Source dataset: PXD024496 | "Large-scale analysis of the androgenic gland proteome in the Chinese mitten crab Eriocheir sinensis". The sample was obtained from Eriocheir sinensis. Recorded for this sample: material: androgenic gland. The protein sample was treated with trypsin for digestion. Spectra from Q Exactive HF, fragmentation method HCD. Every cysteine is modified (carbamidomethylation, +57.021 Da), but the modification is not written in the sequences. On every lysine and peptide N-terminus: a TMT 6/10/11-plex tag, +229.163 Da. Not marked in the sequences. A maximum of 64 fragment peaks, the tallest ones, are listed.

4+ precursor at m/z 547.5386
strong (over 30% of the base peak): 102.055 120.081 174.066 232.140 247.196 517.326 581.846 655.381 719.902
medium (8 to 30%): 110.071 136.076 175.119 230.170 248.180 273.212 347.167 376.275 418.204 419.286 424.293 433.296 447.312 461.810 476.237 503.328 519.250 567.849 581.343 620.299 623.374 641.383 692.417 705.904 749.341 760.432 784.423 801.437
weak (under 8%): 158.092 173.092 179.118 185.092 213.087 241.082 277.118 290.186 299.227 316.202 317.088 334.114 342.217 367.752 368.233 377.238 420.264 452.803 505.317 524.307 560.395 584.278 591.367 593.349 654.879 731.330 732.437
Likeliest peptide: FKLGEEFEETTADGR (confident, 99%)
PTMs: only the fixed ones
Molecular formula: C91[13C]8H153N21[15N]2O32
Matched intensity: 55%
Bond coverage: 14 of 14
Protein match: Fatty acid binding protein (FABP, F1B289)
Residues: 64-78
Precursor neutral mass: 2186.125 Da
Fragment annotation: 102.055 imm(E); 120.081 imm(F); 158.092 y1-17; 173.092 internal-TA; 175.119 y1; 230.170 tag ion; 232.140 y2; 277.118 internal-EF; 347.167 y3; 367.752 b2^2; 377.238 b1; 418.204 y4; 424.293 b3^2; 452.803 b4^2; 517.326 b5^2; 519.250 y5; 581.846 b6^2; 620.299 y6; 655.381 b7^2; 719.902 b8^2; 731.330 y7-18; 749.341 y7; 784.423 b9^2